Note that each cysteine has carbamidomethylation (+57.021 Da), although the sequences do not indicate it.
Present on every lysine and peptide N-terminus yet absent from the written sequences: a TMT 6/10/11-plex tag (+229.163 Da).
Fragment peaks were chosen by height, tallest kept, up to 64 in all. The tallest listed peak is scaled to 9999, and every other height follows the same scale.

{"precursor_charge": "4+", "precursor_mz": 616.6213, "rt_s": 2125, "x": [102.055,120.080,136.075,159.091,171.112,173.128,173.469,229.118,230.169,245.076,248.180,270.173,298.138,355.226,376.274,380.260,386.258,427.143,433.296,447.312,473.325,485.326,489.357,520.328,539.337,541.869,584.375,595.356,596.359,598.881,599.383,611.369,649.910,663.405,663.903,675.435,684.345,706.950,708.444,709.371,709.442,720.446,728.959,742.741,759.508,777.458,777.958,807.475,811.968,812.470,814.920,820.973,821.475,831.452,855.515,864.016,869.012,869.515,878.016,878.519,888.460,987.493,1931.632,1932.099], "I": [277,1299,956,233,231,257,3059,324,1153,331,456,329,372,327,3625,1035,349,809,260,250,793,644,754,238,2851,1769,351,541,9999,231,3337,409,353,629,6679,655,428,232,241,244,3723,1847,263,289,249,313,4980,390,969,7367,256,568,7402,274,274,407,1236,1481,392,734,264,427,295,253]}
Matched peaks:
  376.274 y1 +K
  539.337 y2 +Y
  270.173 y2^2
  596.359 y3 +G
  709.442 y4 +L
  355.226 y4^2
  759.508 b3 +TAK
  380.260 b3^2
  485.326 b5^2 +PL
  541.869 b6^2 +I
  599.383 b7^2 +D
  663.903 b8^2 +E
  720.446 b9^2 +I
  777.958 b10^2 +D
  821.475 b11^2 +S
  878.016 b12^2 +I
  812.470 b11-H2O^2
  869.012 b12-H2O^2
  171.112 int LG
  229.118 int ID
  245.076 int DE
  102.055 imm E
  136.075 imm Y
  230.169 tag ion
  869.515 b12-H2O^2 iso1
  878.519 b12^2 iso1
Best candidate: TAKPLIDEIDSILGYK 0.99
Mods: only the fixed ones | Elemental formula: C105[13C]12H194N21[15N]3O32 | Precursor mass error: -1.8 ppm | Cleavages seen: 12 of 15 | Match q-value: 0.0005 | From protein: [acyl-carrier-protein] S-malonyltransferase (CTHT_0045090, G0S9A1) | Position in protein: 81-96 | Protein's organism: Chaetomium thermophilum

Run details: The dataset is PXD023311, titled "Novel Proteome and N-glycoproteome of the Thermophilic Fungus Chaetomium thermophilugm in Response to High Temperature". Biological source: Thermochaetoides thermophila. Experimental condition: strain: CGMCC 3.17990; material: mycelium; medium: CCM medium; time: 3 days growth; temperature: 30, 50 and 55 °C mixed in one TMT set; fraction: 11. Protease: trypsin. The spectra come from Q Exactive Plus, and fragmentation was by HCD.